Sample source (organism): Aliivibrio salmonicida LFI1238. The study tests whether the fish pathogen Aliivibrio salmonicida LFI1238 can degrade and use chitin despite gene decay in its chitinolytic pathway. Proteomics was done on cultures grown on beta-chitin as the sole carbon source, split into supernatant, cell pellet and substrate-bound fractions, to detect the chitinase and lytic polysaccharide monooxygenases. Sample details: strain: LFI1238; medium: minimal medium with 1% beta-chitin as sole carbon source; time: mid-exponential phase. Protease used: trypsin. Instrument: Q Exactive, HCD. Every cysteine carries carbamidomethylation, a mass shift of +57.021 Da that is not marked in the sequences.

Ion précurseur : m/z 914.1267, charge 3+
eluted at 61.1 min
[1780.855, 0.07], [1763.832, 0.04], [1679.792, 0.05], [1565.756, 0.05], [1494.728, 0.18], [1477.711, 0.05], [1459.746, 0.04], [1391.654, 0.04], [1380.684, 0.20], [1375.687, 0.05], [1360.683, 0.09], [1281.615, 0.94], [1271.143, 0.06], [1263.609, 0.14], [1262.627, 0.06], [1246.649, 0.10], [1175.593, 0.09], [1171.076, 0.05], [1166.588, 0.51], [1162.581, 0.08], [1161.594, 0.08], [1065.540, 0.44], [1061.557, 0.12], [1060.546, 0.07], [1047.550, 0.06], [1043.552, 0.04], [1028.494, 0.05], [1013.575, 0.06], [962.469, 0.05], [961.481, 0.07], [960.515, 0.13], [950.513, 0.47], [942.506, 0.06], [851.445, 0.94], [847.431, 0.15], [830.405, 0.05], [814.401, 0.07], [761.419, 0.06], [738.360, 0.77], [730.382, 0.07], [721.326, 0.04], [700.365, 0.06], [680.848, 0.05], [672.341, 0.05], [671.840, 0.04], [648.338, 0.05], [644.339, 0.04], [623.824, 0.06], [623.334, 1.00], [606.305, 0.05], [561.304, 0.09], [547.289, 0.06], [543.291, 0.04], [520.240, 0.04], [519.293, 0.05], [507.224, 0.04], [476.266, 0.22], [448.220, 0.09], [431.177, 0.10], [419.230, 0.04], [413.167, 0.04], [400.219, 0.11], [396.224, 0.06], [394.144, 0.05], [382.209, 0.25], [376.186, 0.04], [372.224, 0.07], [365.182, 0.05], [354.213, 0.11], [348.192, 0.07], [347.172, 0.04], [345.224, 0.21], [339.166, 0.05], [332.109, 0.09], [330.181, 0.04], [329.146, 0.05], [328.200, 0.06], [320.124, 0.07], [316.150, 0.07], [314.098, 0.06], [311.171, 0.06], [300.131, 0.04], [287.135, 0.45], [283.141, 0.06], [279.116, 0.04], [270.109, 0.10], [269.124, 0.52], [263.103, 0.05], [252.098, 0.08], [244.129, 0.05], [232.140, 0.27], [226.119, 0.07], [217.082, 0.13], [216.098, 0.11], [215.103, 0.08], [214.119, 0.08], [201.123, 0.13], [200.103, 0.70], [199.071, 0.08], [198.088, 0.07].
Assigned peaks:
232.140: y2
345.224: y3
476.266: y4
623.334: y5
738.360: y6
851.445: y7
950.513: y8
1065.540: y9
1166.588: y10
1281.615: y11
1380.684: y12
1494.728: y13
1565.756: y14
1679.792: y15
1780.855: y16
1171.076: y21++
1271.143: y23++
200.103: b2
287.135: b3
400.219: b4
547.289: b5
847.431: b8
960.515: b9
1061.557: b10
1246.649: b12
623.824: b12++
1360.683: b13
680.848: b13++
1459.746: b14
730.382: b14++
328.200: y3-NH3
606.305: y5-NH3
1263.609: y11-H2O
1477.711: y13-NH3
1763.832: y16-NH3
1262.627: y23-NH3++
269.124: b3-H2O
270.109: b3-NH3
382.209: b4-H2O
830.405: b8-NH3
942.506: b9-H2O
1043.552: b10-H2O
671.840: b13-H2O++
372.224: a4
519.293: a5
198.088: QS-H2O internal
199.071: DT-H2O internal
201.123: SL internal
214.119: NV internal
215.103: VD internal
216.098: QS internal
217.082: DT internal
244.129: DK internal
263.103: DF internal
279.116: FM internal
300.131: NAN internal
314.098: DTD-H2O internal
316.150: VDT internal
320.124: FGD internal
329.146: NVD internal
330.181: SLF-H2O internal
332.109: DTD internal
348.192: SLF internal
376.186: IDF internal
394.144: DFM internal
431.177: VDTD internal
448.220: FGDK internal
507.224: IDFM internal
672.341: b13-H2O++ iso1
Potential peptides:
1) AQSLFGDKLTNANVDTDVIDFMLGR (99%)
Modifications: none; Chemical formula: C119H190N32O40S; Precursor error: +1.6 ppm; Backbone bonds with an ion: 20 of 24; Protein's organism: Aliivibrio salmonicida; Order taken from the database: A1-Q2, G6-K8, G24-R25